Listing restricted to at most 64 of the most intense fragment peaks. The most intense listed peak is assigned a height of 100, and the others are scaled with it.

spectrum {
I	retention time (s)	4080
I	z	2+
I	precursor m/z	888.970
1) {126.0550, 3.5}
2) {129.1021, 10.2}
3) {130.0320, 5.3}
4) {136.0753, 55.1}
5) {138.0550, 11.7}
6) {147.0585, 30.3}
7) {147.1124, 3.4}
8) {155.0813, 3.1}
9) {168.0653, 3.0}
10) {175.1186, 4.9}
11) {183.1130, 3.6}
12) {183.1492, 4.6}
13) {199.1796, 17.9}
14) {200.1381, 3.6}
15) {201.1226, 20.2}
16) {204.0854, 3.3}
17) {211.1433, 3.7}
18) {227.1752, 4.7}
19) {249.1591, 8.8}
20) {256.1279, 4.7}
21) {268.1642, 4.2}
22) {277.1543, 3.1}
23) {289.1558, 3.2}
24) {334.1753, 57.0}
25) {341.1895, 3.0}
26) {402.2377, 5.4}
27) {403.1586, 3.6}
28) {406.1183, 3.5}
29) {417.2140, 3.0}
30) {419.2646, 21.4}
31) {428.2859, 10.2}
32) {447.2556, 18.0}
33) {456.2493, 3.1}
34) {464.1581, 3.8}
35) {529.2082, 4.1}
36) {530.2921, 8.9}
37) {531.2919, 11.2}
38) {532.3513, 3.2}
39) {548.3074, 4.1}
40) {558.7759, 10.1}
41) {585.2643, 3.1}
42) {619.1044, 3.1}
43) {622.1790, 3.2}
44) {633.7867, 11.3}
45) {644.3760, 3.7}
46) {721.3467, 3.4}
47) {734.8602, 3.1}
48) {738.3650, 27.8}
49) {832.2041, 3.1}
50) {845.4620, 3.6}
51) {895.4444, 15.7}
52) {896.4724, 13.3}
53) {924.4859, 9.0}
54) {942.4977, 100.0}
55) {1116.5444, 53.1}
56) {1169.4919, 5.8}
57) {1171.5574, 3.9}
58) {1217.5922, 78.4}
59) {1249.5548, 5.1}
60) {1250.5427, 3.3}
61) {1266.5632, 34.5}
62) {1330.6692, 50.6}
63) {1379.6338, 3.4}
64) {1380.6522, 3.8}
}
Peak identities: y1 = 175.1186, y5 = 531.2919, y6 = 644.3760, y9 = 942.4977, y10 = 1116.5444, y10²⁺ = 558.7759, y11 = 1217.5922, y12 = 1330.6692, b3 = 334.1753, b4 = 447.2556, y9-H2O = 924.4859, a4 = 419.2646, internal IL-CO = 199.1796, internal IL = 227.1752, internal YI-CO = 249.1591, internal YI = 277.1543, Imm-Y = 136.0753
Assignment: LGYILTC[Propionamide]PSNLGT[Formyl]GLR
Confidence: fairly confident
PTMs: propionamide on C7 and formylation on T13
Elemental formula: C78H129N21O24S
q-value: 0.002
Observed mass: 1775.925 Da
Residues the ladder does not order: L1-Y3, P8-N10, G12-L15

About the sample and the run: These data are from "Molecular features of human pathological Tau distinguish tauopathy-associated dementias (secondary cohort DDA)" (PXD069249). Species of origin: Homo sapiens. Recorded for this sample: material: brain tissue, Brodmann area 39; extract: sarkosyl-insoluble fraction; clinical group: progressive supranuclear palsy. Protein cleavage by trypsin. The measurements used Q Exactive HF as the mass spectrometer and HCD for fragmentation.